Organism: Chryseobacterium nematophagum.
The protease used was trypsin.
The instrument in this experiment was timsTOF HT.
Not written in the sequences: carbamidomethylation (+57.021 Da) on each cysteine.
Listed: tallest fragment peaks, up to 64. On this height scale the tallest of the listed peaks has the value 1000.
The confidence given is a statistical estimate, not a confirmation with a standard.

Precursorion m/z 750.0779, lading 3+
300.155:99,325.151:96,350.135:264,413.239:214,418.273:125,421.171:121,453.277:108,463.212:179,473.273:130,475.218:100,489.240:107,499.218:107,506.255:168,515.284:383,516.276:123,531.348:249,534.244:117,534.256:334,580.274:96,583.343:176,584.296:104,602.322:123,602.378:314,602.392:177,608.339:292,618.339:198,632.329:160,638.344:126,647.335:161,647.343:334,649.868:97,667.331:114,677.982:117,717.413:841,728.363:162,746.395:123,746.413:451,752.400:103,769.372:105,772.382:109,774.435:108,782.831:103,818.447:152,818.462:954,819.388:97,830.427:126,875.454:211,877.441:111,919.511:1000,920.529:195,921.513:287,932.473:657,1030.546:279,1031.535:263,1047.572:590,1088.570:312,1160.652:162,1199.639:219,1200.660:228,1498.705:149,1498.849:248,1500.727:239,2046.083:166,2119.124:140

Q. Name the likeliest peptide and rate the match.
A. LAYDALVEGVGLQTTDALSAIK
P(correct): 0.99

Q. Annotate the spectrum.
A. 919.511 y9 | 818.462 y8 | 717.413 y7 | 932.473 b9 | 1047.572 y10 | 746.413 b7 | 515.284 y10-H2O++ | 534.256 b5 | 647.343 b6 | 1088.570 b11 | 1030.546 y10-NH3 | 350.135 AYD internal | 1031.535 b10 | 531.348 y5 | 1200.660 y12-NH3 | 413.239 ALVE internal | 875.454 b8 | 463.212 b4 | 602.392 y6 | 2046.083 y20-H2O | 1160.652 y11 | 418.273 y4 | 421.171 AYDA internal | 300.155 DAL internal | 649.868 y13-H2O++

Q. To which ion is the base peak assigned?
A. m/z 919.511 is identified as y9, representing the last 9 residues (TTDALSAIK), charge 1+.

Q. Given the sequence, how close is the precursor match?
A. We calculate m/z 750.0739, so the error is +5.4 ppm.